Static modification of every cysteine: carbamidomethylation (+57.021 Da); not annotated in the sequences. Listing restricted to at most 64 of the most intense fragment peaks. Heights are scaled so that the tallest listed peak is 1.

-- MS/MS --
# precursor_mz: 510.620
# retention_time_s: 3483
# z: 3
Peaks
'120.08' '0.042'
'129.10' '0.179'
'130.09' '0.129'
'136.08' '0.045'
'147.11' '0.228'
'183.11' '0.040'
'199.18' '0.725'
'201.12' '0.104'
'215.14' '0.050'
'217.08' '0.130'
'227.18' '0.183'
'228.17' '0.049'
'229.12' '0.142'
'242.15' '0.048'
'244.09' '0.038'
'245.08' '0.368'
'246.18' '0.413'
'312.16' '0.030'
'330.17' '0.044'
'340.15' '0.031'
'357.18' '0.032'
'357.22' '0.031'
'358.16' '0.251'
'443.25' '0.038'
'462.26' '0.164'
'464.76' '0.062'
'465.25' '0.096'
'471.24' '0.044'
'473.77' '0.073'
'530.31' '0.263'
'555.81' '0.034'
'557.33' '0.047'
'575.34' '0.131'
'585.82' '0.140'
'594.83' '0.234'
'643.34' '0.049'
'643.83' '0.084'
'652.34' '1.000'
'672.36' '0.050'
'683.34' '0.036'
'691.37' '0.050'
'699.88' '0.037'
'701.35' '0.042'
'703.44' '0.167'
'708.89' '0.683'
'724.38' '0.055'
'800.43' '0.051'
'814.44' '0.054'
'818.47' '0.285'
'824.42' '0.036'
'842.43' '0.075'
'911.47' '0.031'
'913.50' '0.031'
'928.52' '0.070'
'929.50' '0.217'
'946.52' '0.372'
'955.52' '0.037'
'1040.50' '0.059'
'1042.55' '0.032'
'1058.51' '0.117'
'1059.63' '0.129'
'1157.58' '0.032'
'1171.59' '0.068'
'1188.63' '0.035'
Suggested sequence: ILDEIQDKLSEVK
Reliability: 99%
Alternatives: none in contention
Mods: none
Calculated monoisotopic mass: 1528.8348 Da
Explained intensity: 87%
Bond coverage: 11 of 12
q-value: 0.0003
Precursor neutral mass: 1528.838 Da
Assigned peaks:
129.10  y1-H2O
130.09  y1-NH3
147.11  y1
183.11  LS-H2O internal
199.18  a2
201.12  LS internal
217.08  SE internal
227.18  b2
228.17  y2-H2O
229.12  LD internal
242.15  IQ internal
244.09  QD internal
245.08  DE internal
246.18  y2
312.16  LSE-H2O internal
330.17  LSE internal
340.15  LDE-H2O internal
357.18  IQD internal
357.22  y3-H2O
358.16  LDE internal
443.25  a4
462.26  y4
464.76  y8-H2O++
465.25  y8-NH3++
471.24  b4
473.77  y8++
530.31  y9++
557.33  y5-H2O
575.34  y5
585.82  y10-H2O++
594.83  y10++
643.34  y11-H2O++
643.83  y11-NH3++
652.34  y11++
699.88  y12-H2O++
703.44  y6
708.89  y12++
818.47  y7
928.52  y8-H2O
929.50  y8-NH3
946.52  y8
955.52  b8

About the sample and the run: Organism(s): Mus musculus. Conditions of this sample: strain: Neuro2A; material: cells; genotype: BioID-EML1 T243A mutant; treatment: biotin; dose: 0.05 mM; extract: streptavidin pull-down of biotinylated proteins. The protease used was trypsin. Precursors were fragmented using HCD; instrument: Q Exactive.